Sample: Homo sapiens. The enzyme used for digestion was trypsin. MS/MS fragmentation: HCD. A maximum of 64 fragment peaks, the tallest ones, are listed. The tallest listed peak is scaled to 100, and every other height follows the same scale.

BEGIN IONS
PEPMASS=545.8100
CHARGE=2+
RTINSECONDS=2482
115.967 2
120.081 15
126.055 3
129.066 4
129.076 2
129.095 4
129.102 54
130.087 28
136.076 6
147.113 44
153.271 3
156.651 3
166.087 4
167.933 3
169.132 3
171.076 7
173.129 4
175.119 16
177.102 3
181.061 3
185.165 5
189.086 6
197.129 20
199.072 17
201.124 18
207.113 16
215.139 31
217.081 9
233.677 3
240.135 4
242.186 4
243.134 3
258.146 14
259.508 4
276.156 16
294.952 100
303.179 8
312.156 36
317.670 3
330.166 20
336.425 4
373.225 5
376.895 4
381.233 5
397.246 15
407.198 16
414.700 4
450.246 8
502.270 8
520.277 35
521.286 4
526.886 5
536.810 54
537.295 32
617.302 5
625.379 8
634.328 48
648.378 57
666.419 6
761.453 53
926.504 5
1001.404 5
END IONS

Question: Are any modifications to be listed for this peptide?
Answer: Negative.

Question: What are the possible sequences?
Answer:
* ESIIKLMEK (99%)

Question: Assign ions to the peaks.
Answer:
  129.102 y1-18
  130.087 y1-17
  147.113 y1
  173.129 int. SI-28
  189.086 a2
  199.072 b2-18
  201.124 int. SI
  217.081 b2
  242.186 int. IK
  258.146 y2-18
  276.156 y2
  312.156 b3-18
  330.166 b3
  373.225 int. KLM
  381.233 y6(2+)
  407.198 y3
  502.270 y4-18
  520.277 y4
  536.810 prec-18(2+)
  537.295 prec-17(2+)
  648.378 y5
  666.419 b6-18
  761.453 y6
  926.504 b8-18

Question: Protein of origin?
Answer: Uteroglobin (SCGB1A1, P11684), residues 75 to 83.